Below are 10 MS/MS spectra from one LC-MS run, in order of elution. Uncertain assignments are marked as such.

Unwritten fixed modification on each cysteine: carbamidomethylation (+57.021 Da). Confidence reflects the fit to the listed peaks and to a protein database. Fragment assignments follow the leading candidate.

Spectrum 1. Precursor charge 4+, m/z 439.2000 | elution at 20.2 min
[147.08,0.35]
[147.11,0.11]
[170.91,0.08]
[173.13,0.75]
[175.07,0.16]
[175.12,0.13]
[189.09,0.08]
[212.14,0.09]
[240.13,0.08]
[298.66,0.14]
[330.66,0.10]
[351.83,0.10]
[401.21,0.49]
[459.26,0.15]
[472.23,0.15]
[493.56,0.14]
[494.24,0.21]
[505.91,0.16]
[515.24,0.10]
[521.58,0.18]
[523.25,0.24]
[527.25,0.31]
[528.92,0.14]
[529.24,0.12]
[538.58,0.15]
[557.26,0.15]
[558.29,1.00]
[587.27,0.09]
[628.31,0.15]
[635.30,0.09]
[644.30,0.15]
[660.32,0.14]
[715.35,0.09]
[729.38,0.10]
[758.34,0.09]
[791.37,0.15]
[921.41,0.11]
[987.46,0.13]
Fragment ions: 147.11 -> y1 | 523.25 -> y4 | 660.32 -> y5 | 330.66 -> y5 2+ | 493.56 -> y12 3+ | 527.25 -> y13 3+ | 175.07 -> b2 | 459.26 -> y4-CH4SO | 298.66 -> y5-CH4SO 2+ | 147.08 -> a2
Match: SSTSRPDAYEHTQM[Oxidation]K 90%

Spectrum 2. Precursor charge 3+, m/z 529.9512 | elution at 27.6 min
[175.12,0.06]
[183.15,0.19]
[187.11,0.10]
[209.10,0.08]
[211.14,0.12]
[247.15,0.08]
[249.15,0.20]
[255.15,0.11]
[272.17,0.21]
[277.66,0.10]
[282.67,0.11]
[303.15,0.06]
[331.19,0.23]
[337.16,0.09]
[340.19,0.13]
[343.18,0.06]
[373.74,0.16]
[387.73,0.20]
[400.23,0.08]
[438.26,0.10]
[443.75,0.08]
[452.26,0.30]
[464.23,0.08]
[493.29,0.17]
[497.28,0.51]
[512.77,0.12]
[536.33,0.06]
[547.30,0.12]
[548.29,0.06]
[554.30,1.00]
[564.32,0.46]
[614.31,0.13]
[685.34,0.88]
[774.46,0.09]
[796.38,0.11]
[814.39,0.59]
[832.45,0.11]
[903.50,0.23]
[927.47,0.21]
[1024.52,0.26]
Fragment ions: 175.12 -> y1 | 272.17 -> y2 | 400.23 -> y3 | 497.28 -> y4 | 249.15 -> y4 2+ | 554.30 -> y5 | 277.66 -> y5 2+ | 685.34 -> y6 | 343.18 -> y6 2+ | 814.39 -> y7 | 927.47 -> y8 | 1024.52 -> y9 | 512.77 -> y9 2+ | 493.29 -> b4 | 247.15 -> b4 2+ | 564.32 -> b5 | 282.67 -> b5 2+ | 331.19 -> b6 2+ | 774.46 -> b7 | 387.73 -> b7 2+ | 903.50 -> b8 | 452.26 -> b8 2+ | 255.15 -> y2-NH3 | 796.38 -> y7-H2O | 211.14 -> b2-NH3 | 547.30 -> b5-NH3 | 443.75 -> b8-NH3 2+ | 536.33 -> a5 | 209.10 -> internal-HA | 337.16 -> internal-QHA | 340.19 -> internal-PLE
Match: KVQHAPLEMGPQPR 99%

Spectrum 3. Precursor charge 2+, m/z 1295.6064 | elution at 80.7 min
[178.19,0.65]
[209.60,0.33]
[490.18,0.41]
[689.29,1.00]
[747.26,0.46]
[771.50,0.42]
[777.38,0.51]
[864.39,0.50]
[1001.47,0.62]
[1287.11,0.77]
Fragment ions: 777.38 -> y7 | 864.39 -> y8 | 1001.47 -> y9 | 689.29 -> b6 | 1287.11 -> parent-NH3 2+
Match: TTAHYDPATEEFIIHSPDFEAAK 60%

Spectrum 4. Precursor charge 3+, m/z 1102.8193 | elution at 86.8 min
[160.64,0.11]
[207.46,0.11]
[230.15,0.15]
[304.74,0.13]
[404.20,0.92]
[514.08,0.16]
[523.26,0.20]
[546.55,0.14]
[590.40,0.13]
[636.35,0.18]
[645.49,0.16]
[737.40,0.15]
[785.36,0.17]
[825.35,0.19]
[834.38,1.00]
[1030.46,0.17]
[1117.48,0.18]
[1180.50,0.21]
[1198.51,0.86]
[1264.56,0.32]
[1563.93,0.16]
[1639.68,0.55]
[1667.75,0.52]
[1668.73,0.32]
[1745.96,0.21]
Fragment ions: 404.20 -> y3 | 785.36 -> y6 | 1667.75 -> y14 | 834.38 -> y14 2+ | 523.26 -> b5 | 636.35 -> b6 | 737.40 -> b7 | 1198.51 -> b11 | 1639.68 -> b15 | 1180.50 -> b11-H2O
Match: LASNHLTCEGDPTNEPPTEQCGLFSFPCK 90%

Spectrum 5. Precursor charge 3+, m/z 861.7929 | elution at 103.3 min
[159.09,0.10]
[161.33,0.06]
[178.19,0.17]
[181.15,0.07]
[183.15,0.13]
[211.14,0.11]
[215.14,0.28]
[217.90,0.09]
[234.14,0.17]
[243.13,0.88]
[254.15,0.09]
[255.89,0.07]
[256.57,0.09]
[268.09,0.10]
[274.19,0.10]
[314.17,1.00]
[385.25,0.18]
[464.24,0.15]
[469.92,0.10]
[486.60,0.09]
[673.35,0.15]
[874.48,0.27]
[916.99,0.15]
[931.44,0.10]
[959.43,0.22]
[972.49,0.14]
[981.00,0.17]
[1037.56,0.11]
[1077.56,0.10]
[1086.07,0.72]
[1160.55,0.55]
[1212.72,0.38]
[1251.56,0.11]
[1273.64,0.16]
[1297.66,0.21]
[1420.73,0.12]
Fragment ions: 234.14 -> y2 | 464.24 -> y4 | 874.48 -> y8 | 1212.72 -> y11 | 981.00 -> y17 2+ | 1037.56 -> y18 2+ | 1086.07 -> y19 2+ | 243.13 -> b2 | 314.17 -> b3 | 972.49 -> y17-NH3 2+ | 1077.56 -> y19-NH3 2+ | 215.14 -> a2 | 183.15 -> internal-PL-CO | 211.14 -> internal-PL
Match: LEAVPLEFGDYHPLKPITVTESK 90%

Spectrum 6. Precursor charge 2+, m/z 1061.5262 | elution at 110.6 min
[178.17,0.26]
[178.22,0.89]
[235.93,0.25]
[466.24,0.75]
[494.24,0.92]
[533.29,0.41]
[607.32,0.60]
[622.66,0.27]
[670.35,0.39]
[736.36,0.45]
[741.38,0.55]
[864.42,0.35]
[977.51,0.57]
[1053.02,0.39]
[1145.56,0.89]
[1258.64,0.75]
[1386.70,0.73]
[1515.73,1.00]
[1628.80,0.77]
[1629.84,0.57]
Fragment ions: 533.29 -> y5 | 670.35 -> y6 | 741.38 -> y7 | 1145.56 -> y10 | 1258.64 -> y11 | 1386.70 -> y12 | 1515.73 -> y13 | 1628.80 -> y14 | 494.24 -> b5 | 607.32 -> b6 | 736.36 -> b7 | 864.42 -> b8 | 977.51 -> b9 | 466.24 -> a5 | 1053.02 -> parent-NH3 2+
Match: GLDAHLEQIFQEAHGMVAR 90%

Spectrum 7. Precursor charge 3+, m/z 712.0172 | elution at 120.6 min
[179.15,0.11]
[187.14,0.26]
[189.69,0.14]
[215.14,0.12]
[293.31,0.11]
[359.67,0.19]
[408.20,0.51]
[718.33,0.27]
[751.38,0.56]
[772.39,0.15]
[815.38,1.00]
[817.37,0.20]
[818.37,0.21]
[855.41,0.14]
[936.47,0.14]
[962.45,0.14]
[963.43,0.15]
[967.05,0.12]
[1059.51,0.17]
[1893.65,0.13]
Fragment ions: 718.33 -> y6 | 359.67 -> y6 2+ | 815.38 -> y7 | 408.20 -> y7 2+ | 962.45 -> y8 | 751.38 -> y14 2+ | 215.14 -> b2 | 818.37 -> b8 | 1059.51 -> b11 | 187.14 -> a2
Match: TLMSAEANLAGLFPPNGM[Oxidation]QR 90%

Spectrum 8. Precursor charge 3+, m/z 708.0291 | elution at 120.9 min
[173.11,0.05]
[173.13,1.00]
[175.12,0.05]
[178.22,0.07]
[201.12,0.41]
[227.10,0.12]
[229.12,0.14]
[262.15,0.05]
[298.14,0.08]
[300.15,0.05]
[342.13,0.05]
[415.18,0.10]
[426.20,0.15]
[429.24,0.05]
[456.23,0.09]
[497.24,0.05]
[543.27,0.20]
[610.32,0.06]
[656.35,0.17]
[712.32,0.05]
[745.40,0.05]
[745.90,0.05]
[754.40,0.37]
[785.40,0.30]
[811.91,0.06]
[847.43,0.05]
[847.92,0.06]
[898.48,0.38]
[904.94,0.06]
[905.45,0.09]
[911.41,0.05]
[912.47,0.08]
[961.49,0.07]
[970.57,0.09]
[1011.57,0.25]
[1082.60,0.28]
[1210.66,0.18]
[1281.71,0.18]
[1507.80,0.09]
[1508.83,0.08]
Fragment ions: 175.12 -> y1 | 262.15 -> y2 | 456.23 -> y4 | 543.27 -> y5 | 656.35 -> y6 | 785.40 -> y7 | 898.48 -> y8 | 1011.57 -> y9 | 1082.60 -> y10 | 1210.66 -> y11 | 1281.71 -> y12 | 1507.80 -> y14 | 754.40 -> y14 2+ | 811.91 -> y15 2+ | 847.43 -> y16 2+ | 904.94 -> y17 2+ | 961.49 -> y18 2+ | 201.12 -> b2 | 429.24 -> b4 | 745.40 -> y14-H2O 2+ | 173.13 -> a2 | 227.10 -> internal-PE | 229.12 -> internal-LD | 298.14 -> internal-PEA | 300.15 -> internal-LDA | 342.13 -> internal-DPE | 415.18 -> internal-LDAD | 426.20 -> internal-PEAQ | 497.24 -> internal-PEAQA | 610.32 -> internal-PEAQAL | 745.90 -> y14-H2O 2+ isotope | 905.45 -> y17 2+ isotope
Match: SILDADPEAQALLEISGHSR 99%

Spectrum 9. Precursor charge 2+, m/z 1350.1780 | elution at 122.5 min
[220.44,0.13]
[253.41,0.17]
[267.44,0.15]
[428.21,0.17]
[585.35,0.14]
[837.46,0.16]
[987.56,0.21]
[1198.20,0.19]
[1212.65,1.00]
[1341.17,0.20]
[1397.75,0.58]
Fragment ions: 987.56 -> y8 | 1212.65 -> y10 | 1397.75 -> y12 | 1341.17 -> parent-H2O 2+
Match: EGDALELTCEAIGKPQPVMVTWVR 60%

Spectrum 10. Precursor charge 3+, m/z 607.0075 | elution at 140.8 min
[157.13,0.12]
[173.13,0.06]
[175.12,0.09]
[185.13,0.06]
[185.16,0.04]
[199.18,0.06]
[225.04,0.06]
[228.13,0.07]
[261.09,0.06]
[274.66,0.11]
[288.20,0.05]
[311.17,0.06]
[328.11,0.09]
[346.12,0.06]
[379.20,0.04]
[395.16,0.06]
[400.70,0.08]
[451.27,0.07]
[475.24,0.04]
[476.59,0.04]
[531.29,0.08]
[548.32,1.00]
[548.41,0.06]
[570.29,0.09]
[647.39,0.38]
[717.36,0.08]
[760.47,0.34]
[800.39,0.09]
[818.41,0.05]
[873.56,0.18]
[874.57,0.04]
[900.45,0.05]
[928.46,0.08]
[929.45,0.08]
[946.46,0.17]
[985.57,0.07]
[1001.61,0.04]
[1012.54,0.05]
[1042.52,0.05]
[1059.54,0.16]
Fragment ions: 175.12 -> y1 | 288.20 -> y2 | 451.27 -> y3 | 548.32 -> y4 | 274.66 -> y4 2+ | 647.39 -> y5 | 760.47 -> y6 | 873.56 -> y7 | 1001.61 -> y8 | 185.13 -> b2 | 570.29 -> b5 | 717.36 -> b6 | 818.41 -> b7 | 946.46 -> b8 | 1059.54 -> b9 | 531.29 -> y4-NH3 | 800.39 -> b7-H2O | 928.46 -> b8-H2O | 1042.52 -> b9-NH3 | 157.13 -> a2
Match: ALEQQFTQLLVPYLR 99%

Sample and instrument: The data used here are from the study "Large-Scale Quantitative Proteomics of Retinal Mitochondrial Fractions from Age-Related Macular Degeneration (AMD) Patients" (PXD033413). Taxonomy: Homo sapiens. Sample details: material: retinal pigment epithelium, organelle-enriched fraction; clinical group: early AMD (Minnesota Grading System stage 2). Protease for the digest: trypsin. What were the spectra measured on? Orbitrap Fusion Lumos.